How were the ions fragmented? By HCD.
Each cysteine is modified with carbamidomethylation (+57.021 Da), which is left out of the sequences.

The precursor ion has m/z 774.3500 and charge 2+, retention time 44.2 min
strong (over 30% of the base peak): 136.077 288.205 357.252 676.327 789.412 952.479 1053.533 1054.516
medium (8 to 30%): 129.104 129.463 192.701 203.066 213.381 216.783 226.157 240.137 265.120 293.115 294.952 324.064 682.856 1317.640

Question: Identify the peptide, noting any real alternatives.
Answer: SDYETYLSADDLR
Confidence in the match: confident, 99%

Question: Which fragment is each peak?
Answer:
immonium Y	136.077
y6	676.327
y2	288.205
y8	952.479
y7	789.412
y9	1053.533
internal YE	293.115
internal TY	265.120
b2	203.066